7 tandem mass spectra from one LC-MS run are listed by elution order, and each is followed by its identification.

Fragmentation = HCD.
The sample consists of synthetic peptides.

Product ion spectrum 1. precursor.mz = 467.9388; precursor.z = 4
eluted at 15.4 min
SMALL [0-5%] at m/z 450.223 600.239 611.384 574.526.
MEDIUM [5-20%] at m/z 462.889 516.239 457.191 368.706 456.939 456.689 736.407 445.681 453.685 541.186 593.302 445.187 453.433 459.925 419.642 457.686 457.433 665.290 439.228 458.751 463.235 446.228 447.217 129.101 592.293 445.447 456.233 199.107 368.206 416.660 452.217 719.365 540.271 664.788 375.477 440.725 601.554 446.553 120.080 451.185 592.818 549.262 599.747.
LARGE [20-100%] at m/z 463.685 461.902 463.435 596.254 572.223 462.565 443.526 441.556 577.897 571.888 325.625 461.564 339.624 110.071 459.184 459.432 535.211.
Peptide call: HQC[+57.0215]DHC[+57.0215]ERC[+57.0215]FYTR (95%)
Molecular formula: C75H109N27O24S3
Peaks accounted for:
110.07,imm H
120.08,imm F
339.62,b5²⁺
419.64,b6²⁺
439.23,y3
443.53,y9³⁺
463.44,p-H2O⁴⁺
463.69,p-NH3⁴⁺
516.24,y7²⁺
535.21,y11³⁺
541.19,b4
577.90,y12³⁺
596.25,y8²⁺
664.79,y9²⁺
665.29,y9²⁺ isotope

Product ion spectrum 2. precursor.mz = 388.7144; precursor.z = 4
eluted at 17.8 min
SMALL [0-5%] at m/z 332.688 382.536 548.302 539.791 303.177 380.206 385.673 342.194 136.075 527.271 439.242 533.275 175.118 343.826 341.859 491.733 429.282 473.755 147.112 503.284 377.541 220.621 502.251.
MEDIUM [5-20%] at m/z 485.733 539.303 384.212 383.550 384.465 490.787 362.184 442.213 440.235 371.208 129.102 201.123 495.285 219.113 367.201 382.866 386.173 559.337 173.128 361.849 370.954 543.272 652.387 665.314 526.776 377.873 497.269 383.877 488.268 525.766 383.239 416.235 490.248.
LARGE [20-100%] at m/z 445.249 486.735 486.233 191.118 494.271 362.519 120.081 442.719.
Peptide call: AFSEKSHLIVHQR (99%)
Molecular formula: C69H110N22O19
Peaks accounted for:
120.08,imm F
175.12,y1
191.12,a2
219.11,b2
220.62,y3²⁺
303.18,y2
370.95,y12⁴⁺
371.21,y12⁴⁺ isotope
383.24,y6²⁺
384.21,p-H2O⁴⁺
384.47,p-H2O⁴⁺ isotope
385.67,b7-NH3²⁺
416.24,y10³⁺
440.24,y3
442.21,b8-NH3²⁺
445.25,y11³⁺
494.27,y12³⁺
495.29,y8²⁺
539.30,y4
559.34,y9²⁺
652.39,y5

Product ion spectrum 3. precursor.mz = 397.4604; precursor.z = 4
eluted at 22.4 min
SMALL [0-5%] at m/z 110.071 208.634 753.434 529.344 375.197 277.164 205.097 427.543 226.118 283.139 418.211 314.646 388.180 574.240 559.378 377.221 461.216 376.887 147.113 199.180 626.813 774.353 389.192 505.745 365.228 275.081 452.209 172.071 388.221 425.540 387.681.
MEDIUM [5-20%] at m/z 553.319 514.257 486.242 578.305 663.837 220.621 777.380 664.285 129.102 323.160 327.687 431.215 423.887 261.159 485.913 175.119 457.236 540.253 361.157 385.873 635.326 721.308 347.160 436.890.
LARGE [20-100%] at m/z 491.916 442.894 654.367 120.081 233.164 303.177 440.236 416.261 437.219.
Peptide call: LFGNKNC[+57.0215]VTIHQR (99%)
Molecular formula: C68H111N23O19S
Peaks accounted for:
110.07,imm H
120.08,imm F
172.07,internal GN
175.12,y1
205.10,internal FG
220.62,y3²⁺
233.16,a2
261.16,b2
275.08,internal NC[+57.0215]
277.16,y4²⁺
303.18,y2
327.69,y5²⁺
377.22,y6²⁺
385.87,y9³⁺
423.89,y10³⁺
440.24,y3
442.89,y11³⁺
457.24,y7²⁺
491.92,y12³⁺
505.75,y8-NH3²⁺
514.26,y8²⁺
553.32,y4
578.31,y9²⁺
626.81,y10-NH3²⁺
635.33,y10²⁺
654.37,y5
663.84,y11²⁺
753.43,y6

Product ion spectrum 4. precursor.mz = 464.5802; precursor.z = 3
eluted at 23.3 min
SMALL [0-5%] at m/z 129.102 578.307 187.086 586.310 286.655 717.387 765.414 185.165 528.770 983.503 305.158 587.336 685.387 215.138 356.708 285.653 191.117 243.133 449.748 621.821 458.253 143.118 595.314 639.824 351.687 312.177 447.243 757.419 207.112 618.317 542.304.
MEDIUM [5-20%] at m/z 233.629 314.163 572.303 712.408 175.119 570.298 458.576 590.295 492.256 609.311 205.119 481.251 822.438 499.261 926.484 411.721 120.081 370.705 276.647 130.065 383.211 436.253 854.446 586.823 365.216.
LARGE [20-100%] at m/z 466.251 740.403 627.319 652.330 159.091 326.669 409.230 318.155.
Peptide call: RTGPSAGLWGPHR (99%)
Molecular formula: C61H94N22O16
Peaks accounted for:
159.09,imm W
175.12,y1
205.12,y3²⁺
233.63,y4²⁺
276.65,b6-H2O²⁺
285.65,b6²⁺
305.16,b7-H2O²⁺
312.18,y2
314.16,b7²⁺
318.16,y5-NH3²⁺
326.67,y5²⁺
370.71,b8²⁺
383.21,y6²⁺
409.23,y3
411.72,y7²⁺
447.24,y8²⁺
458.58,p-H2O³⁺
466.25,y4
481.25,b5-H2O
492.26,b10²⁺
499.26,b5
542.30,a6
570.30,b6
609.31,b12²⁺
618.32,y12²⁺
627.32,b7
652.33,y5
712.41,a8
740.40,b8
765.41,y6
822.44,y7
926.48,b9
983.50,b10

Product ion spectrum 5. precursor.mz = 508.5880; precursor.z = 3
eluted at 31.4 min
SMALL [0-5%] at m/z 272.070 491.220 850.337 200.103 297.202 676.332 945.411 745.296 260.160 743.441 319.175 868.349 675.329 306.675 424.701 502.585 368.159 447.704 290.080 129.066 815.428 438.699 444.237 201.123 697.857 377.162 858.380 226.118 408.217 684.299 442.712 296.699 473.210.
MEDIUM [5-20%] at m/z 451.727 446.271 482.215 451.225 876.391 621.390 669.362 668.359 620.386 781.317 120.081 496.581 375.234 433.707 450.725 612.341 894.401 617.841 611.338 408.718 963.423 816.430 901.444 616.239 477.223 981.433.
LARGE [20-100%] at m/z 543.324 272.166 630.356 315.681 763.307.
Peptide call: EC[+57.0215]EKSFISPASIR (99%)
Molecular formula: C65H106N18O22S
Peaks accounted for:
120.08,imm F
201.12,internal IS
272.07,b2-H2O
272.17,y5²⁺
290.08,b2
306.68,y6-H2O²⁺
315.68,y6²⁺
375.23,y3
438.70,b7-H2O²⁺
446.27,y4
447.70,b7²⁺
482.22,b8-H2O²⁺
491.22,b8²⁺
502.59,p-H2O³⁺
543.32,y5
612.34,y6-H2O
616.24,b5-H2O
617.84,y11²⁺
630.36,y6
675.33,b12²⁺
697.86,y12²⁺
743.44,y7
763.31,b6-H2O
781.32,b6
876.39,b7-H2O
894.40,b7
963.42,b8-H2O
981.43,b8

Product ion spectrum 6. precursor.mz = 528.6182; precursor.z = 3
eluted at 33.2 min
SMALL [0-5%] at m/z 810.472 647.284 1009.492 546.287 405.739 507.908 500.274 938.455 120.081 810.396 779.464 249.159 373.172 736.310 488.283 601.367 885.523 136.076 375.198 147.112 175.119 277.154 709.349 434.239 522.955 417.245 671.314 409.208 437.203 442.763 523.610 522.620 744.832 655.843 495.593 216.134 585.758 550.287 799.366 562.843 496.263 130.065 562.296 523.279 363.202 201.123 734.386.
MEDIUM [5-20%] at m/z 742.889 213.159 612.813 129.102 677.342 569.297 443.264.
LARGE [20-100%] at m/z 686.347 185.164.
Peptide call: VLFSKAQTYELER (99%)
Molecular formula: C72H114N18O22
Peaks accounted for:
120.08,imm F
136.08,imm Y
175.12,y1
185.16,a2
213.16,b2
216.13,internal SK
363.20,internal FSK
417.25,y3
434.24,internal FSKA
495.59,y12³⁺
546.29,y4
569.30,y9²⁺
612.81,y10²⁺
677.34,y11-H2O²⁺
686.35,y11²⁺
709.35,y5
742.89,y12²⁺
810.40,y6
938.46,y7
1009.49,y8

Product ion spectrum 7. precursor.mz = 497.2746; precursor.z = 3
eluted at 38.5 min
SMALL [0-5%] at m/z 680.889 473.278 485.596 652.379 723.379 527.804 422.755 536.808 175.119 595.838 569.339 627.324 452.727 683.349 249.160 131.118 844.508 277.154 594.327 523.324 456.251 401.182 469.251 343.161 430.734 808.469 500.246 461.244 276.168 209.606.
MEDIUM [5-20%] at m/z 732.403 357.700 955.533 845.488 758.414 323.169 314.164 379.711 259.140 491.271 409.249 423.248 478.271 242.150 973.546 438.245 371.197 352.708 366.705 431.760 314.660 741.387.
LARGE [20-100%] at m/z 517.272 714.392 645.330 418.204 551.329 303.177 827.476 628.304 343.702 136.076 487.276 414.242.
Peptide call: EGLRLYLQVDQR (99%)
Molecular formula: C65H108N20O20
Peaks accounted for:
136.08,imm Y
175.12,y1
209.61,y3²⁺
242.15,internal LQ
249.16,internal LY-CO
259.14,y4²⁺
276.17,b5-H2O²⁺
277.15,internal LY
303.18,y2
314.16,y5-H2O²⁺
314.66,y5-NH3²⁺
323.17,y5²⁺
343.16,internal QVD
357.70,b6-H2O²⁺
366.71,b6²⁺
371.20,y6-NH3²⁺
379.71,y6²⁺
401.18,y3-NH3
414.24,b7-H2O²⁺
418.20,y3
423.25,b7²⁺
438.25,b4-H2O
452.73,y7-NH3²⁺
456.25,b4
461.24,y7²⁺
478.27,b8-H2O²⁺
487.28,b8²⁺
491.27,p-H2O³⁺
500.25,y4-NH3
517.27,y4
527.80,b9-H2O²⁺
536.81,b9²⁺
551.33,b5-H2O
569.34,b5
594.33,b10²⁺
595.84,y9²⁺
627.32,y5-H2O
628.30,y5-NH3
645.33,y5
652.38,y10²⁺
680.89,y11²⁺
714.39,b6-H2O
732.40,b6
741.39,y6-NH3
758.41,y6
827.48,b7-H2O
845.49,b7
955.53,b8-H2O
973.55,b8